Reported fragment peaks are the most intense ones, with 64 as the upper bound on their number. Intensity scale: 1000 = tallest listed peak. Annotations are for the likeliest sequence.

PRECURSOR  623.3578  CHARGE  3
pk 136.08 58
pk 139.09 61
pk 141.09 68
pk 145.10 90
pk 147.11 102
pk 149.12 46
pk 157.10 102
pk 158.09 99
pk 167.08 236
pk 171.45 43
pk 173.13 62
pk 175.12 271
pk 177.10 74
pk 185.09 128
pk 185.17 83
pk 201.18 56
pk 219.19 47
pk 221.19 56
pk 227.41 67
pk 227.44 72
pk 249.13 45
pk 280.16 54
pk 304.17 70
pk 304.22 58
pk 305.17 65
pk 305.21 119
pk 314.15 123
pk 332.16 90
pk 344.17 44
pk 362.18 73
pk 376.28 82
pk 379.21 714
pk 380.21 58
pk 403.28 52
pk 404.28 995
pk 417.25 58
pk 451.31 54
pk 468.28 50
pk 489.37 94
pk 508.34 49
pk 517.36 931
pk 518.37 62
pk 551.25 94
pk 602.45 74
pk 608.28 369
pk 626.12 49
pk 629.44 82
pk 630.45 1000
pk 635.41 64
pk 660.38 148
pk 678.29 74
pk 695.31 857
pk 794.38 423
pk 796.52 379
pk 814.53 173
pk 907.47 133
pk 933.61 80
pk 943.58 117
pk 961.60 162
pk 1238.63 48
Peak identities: y1+ = 175.12, y3+ = 379.21, y5+ = 551.25, y6+ = 608.28, y7+ = 695.31, y8+ = 794.38, y9+ = 907.47, y12+ = 1238.63, b1+ = 404.28, b2+ = 517.36, b3+ = 630.45, b5+ = 814.53, b6+ = 961.60, y1-NH3+ = 158.09, y2-NH3+ = 305.17, y3-NH3+ = 362.18, y7-NH3+ = 678.29, b5-H2O+ = 796.52, b6-H2O+ = 943.58, a1+ = 376.28, a2+ = 489.37, a3+ = 602.45, a6+ = 933.61, PS-CO internal = 157.10, PS-H2O internal = 167.08, PS internal = 185.09, PSF-H2O internal = 314.15, PSF internal = 332.16
Candidate: [iTRAQ8plex]-VILPSFLVSGGDGFR (0.99)
Modifications: an iTRAQ 8-plex tag on the N-terminus
Theoretical neutral mass: 1867.0510 Da
Explained intensity: 79%
Precursor neutral mass: 1867.052 Da

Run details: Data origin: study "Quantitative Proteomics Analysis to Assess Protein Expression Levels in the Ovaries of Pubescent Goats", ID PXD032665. Source species: Capra hircus. Conditions of this sample: strain: Anhui white goat; material: ovary; itraq mix: prepubertal and pubertal ovaries. Enzyme used for proteolysis: trypsin. The peptides were measured on Q Exactive HF.